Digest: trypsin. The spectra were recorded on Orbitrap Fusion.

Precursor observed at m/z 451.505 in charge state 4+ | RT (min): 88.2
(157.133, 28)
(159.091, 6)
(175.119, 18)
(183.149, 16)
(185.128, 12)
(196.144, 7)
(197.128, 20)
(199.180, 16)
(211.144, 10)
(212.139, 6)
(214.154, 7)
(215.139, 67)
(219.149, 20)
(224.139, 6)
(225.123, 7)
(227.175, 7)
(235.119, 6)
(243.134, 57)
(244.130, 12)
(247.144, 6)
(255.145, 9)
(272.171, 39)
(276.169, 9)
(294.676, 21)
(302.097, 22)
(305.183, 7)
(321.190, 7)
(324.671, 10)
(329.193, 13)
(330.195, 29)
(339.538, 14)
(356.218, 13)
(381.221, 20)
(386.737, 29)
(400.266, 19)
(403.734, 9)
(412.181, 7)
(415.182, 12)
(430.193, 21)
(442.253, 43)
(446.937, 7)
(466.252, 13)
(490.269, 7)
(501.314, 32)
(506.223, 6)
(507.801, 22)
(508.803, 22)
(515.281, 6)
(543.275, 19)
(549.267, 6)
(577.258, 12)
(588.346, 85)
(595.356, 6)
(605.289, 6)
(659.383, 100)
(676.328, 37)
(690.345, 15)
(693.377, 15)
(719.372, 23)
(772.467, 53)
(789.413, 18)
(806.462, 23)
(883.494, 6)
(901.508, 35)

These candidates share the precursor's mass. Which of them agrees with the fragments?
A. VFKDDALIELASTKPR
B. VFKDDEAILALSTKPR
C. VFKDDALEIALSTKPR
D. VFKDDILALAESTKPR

A fits best.

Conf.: very strong
What each peak is: 175.119 (y1), 272.171 (y2), 400.266 (y3), 501.314 (y4), 588.346 (y5), 294.676 (y5++), 659.383 (y6), 330.195 (y6++), 772.467 (y7), 386.737 (y7++), 901.508 (y8), 507.801 (y9++), 247.144 (b2), 490.269 (b4), 605.289 (b5), 676.328 (b6), 789.413 (b7), 255.145 (y2-NH3), 321.190 (y6-H2O++), 883.494 (y8-H2O), 442.253 (y8-H2O++), 219.149 (a2), 157.133 (internal AL-CO), 185.128 (internal AL), 199.180 (internal LI-CO), 215.139 (internal IE-CO), 225.123 (internal IE-H2O), 227.175 (internal LI), 243.134 (internal IE), 244.130 (internal KD), 276.169 (internal FK), 302.097 (internal DDA), 356.218 (internal LIE), 415.182 (internal DDAL), 430.193 (internal KDDA), 506.223 (internal FKDD)